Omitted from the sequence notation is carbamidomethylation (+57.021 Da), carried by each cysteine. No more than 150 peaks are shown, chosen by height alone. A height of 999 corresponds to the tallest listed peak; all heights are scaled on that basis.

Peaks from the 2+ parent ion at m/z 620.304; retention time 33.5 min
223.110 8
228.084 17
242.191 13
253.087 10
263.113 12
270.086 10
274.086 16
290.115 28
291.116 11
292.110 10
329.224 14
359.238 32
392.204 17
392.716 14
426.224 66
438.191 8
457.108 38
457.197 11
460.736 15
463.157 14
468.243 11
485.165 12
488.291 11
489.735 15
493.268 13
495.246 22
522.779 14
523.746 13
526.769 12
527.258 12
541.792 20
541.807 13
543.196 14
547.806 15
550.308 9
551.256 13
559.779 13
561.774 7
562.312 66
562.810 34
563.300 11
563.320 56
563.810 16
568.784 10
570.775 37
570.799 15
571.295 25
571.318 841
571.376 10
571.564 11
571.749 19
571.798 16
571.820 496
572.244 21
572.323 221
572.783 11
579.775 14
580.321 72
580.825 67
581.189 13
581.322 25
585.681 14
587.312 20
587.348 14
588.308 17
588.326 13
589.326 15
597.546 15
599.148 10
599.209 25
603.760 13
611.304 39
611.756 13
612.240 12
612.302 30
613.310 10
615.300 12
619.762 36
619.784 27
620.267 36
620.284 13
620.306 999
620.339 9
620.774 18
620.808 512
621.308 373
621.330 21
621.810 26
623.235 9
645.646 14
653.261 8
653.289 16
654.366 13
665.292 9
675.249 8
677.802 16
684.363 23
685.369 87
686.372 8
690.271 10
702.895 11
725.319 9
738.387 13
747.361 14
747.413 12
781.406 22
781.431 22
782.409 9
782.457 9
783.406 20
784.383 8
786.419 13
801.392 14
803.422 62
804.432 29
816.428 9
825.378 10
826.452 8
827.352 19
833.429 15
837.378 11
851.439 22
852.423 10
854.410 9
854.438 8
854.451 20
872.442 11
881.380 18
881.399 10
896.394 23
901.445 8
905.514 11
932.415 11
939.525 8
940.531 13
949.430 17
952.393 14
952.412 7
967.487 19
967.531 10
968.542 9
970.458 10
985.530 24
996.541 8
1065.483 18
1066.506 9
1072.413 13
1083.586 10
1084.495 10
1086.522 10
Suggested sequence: RLS[Phospho]SEVEALR
Assignment confidence: 95%
Lower-ranked matches: none found
Formula: C48H87N16O20P
Calculated monoisotopic mass: 1238.6020 Da
Cleavages seen: 6 of 9
Taxon: Homo sapiens
Residues the ladder does not order: R1-S3, S4-E5
Fragment matches: 359.238 = y3, 392.204 = b7-H3PO4(2+), 488.291 = y4, 493.268 = y9-H3PO4(2+), 571.318 = parent-H3PO4(2+), 587.348 = y5, 611.304 = parent-H2O(2+), 620.306 = parent(2+), 620.808 = parent(2+) isotope, 621.308 = parent(2+) 2nd isotope, 621.810 = parent(2+) 3rd isotope, 653.261 = b5, 654.366 = b6-H3PO4, 783.406 = b7-H3PO4, 803.422 = y7, 804.432 = y7 isotope, 854.451 = b8-H3PO4, 872.442 = y8-H3PO4, 881.380 = b7, 952.412 = b8, 967.531 = b9-H3PO4, 968.542 = b9-H3PO4 isotope, 985.530 = y9-H3PO4, 1065.483 = b9

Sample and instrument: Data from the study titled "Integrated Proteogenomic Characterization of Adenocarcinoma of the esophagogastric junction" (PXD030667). Taxonomy: Homo sapiens. The digest was prepared with trypsin. Instrument used: autoflex.